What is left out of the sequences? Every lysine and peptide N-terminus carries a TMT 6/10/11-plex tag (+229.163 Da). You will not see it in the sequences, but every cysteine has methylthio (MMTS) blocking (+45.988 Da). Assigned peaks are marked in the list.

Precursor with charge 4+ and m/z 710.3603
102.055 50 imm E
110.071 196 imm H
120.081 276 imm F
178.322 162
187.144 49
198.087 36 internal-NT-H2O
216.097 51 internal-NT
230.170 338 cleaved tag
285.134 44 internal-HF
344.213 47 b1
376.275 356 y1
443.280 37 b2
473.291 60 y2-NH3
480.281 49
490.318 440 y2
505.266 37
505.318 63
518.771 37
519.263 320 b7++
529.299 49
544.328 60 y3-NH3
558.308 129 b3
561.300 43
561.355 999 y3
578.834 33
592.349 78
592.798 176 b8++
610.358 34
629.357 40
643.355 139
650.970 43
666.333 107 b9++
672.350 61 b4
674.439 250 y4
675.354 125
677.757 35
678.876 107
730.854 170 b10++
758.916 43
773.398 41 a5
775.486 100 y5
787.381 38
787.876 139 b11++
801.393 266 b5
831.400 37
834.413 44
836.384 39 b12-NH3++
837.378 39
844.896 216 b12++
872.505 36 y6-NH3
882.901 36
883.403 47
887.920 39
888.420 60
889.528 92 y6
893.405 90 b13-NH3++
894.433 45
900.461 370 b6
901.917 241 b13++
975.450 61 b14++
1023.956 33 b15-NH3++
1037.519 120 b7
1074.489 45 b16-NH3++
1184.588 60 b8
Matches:
1. NVN(+0.98)NEVHFFENNNFNTIANK: 0.95
Molecular formula: C120[13C]8H190N32[15N]2O39 | Error: -0.6 ppm | Explained intensity: 80% | Bonds covered: 19 of 19 | Source protein: Eukaryotic translation initiation factor 2A (Eif2a, Q8BJW6) | Location: 145-164 | Taxon: Mus musculus

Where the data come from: Species of origin: Mus musculus. Sample details: strain: C57BL/6J; material: quadriceps muscle; extract: TiO2 phosphopeptide enrichment (acetyl-lysine flow-through); sex: female; mixed groups: young, aged, aged + Corylin, pooled reference. The sample was digested using trypsin. Note that the instrument was Orbitrap Fusion Lumos.